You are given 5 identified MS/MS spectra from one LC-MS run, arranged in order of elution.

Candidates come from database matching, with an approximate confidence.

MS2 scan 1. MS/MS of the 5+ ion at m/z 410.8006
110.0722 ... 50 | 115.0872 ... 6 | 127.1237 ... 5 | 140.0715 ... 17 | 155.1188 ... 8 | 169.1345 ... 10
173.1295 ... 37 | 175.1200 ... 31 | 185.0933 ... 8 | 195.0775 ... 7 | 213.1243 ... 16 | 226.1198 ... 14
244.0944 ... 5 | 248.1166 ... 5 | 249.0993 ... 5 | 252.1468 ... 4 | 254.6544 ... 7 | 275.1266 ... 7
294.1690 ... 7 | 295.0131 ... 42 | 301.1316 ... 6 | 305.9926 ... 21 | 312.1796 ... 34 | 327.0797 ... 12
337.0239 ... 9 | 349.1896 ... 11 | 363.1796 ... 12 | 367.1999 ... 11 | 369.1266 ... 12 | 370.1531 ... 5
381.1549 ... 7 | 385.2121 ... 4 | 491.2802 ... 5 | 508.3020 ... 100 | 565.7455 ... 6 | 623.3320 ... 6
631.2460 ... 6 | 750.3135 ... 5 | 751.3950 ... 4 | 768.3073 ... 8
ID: [Gln->pyro-Glu]-QTSIPQHHSYHQDPVHR
Match probability: 90%
Molecular formula: C89H128N30O27; Explained intensity: 54%; Protein's organism: Homo sapiens
Assignments: 508.3020 y4; 110.0722 immonium H; 312.1796 y2; 175.1200 y1; 226.1198 int(PQ); 363.1796 int(PQH); 185.0933 a2; 294.1690 y2-H2O; 254.6544 y4++; 381.1549 int(HQD); 275.1266 int(HH); 195.0775 b2-H2O; 301.1316 int(YH); 623.3320 y5; 244.0944 int(QD); 491.2802 y4-NH3; 751.3950 y6

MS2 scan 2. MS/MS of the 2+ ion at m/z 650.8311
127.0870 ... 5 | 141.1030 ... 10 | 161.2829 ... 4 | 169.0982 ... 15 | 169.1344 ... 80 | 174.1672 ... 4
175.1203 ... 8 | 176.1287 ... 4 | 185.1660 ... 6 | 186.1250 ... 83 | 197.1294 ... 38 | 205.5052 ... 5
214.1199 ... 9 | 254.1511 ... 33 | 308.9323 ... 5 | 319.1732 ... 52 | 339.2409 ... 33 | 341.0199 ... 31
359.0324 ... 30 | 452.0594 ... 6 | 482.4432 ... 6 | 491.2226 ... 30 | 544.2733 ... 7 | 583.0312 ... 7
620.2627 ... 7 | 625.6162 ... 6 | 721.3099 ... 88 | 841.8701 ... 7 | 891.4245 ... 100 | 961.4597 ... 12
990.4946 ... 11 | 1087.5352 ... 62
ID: NVPVGITEGDGSR
Match probability: 99%
Molecular formula: C53H89N17O21; Explained intensity: 76%; Protein's organism: Homo sapiens
Assignments: 891.4245 y9; 721.3099 y7; 186.1250 a2; 169.1344 int(VP-CO); 1087.5352 y11; 319.1732 y3; 197.1294 int(VP); 254.1511 int(PVG); 491.2226 y5; 990.4946 y10; 214.1199 b2; 175.1203 y1; 620.2627 y6; 544.2733 y11++

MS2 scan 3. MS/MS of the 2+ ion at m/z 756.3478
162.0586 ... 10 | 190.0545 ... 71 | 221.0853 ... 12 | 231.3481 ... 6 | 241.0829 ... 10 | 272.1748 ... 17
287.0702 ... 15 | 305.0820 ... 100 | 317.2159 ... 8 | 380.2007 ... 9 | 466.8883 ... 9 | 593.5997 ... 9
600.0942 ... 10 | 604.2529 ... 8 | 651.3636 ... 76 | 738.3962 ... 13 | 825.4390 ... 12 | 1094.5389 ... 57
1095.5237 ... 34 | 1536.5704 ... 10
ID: [Acetyl]-M[Oxidation]DLPGDSSPPGQPR
Match probability: 90%
Molecular formula: C62H98N18O24S; Explained intensity: 77%; Protein's organism: Homo sapiens
Assignments: 305.0820 b2; 651.3636 y6; 190.0545 b1; 1094.5389 y11; 272.1748 y2; 287.0702 b2-H2O; 738.3962 y7; 825.4390 y8; 241.0829 b2-CH4SO; 162.0586 a1

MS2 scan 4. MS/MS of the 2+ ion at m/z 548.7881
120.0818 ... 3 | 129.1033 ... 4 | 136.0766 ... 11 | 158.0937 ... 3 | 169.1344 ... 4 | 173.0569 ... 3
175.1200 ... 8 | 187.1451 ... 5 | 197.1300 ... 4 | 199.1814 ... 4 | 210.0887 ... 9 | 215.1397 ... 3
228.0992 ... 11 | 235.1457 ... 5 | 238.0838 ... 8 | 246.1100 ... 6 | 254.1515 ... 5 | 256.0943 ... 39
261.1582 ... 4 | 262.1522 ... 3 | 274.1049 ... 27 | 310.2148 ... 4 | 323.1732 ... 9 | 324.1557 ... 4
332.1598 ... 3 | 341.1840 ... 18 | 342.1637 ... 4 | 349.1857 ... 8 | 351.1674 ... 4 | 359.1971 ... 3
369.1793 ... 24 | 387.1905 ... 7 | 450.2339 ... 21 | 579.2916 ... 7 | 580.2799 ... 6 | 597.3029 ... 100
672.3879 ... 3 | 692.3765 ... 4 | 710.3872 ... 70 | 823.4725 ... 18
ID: N[Deamidated]GTLIFTSSR
Match probability: 99%
Molecular formula: C47H77N13O17; Explained intensity: 77%; Protein's organism: Homo sapiens
Assignments: 597.3029 y5; 710.3872 y6; 256.0943 b3-H2O; 274.1049 b3; 369.1793 b4-H2O; 450.2339 y4; 823.4725 y7; 175.1200 y1; 349.1857 y3; 579.2916 y5-H2O; 387.1905 b4; 580.2799 y5-NH3; 246.1100 a3; 187.1451 int(TL-CO); 692.3765 y6-H2O; 197.1300 int(TL-H2O); 173.0569 b2; 120.0818 immonium F; 359.1971 a4; 158.0937 y1-NH3; 332.1598 y3-NH3; 215.1397 int(TL); 262.1522 y2

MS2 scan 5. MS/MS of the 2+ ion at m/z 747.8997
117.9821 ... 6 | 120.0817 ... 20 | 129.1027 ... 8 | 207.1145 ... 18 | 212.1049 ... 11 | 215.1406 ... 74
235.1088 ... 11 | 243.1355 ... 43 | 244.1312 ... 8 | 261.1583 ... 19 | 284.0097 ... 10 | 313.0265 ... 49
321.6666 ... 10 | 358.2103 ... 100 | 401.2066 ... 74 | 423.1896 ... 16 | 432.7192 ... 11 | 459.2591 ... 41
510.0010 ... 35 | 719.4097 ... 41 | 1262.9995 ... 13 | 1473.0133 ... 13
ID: LESFADIFLTPNK
Match probability: 90%
Molecular formula: C70H107N15O21; Explained intensity: 62%; Protein's organism: Homo sapiens
Assignments: 358.2103 y3; 215.1406 a2; 243.1355 b2; 719.4097 y6; 459.2591 y4; 120.0817 immonium F; 261.1583 y2; 207.1145 int(SF-CO); 235.1088 int(SF); 212.1049 int(PN); 244.1312 y2-NH3; 129.1027 y1-H2O

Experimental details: The specimen is from Homo sapiens. Protease: trypsin. The experiment used HCD for fragmentation.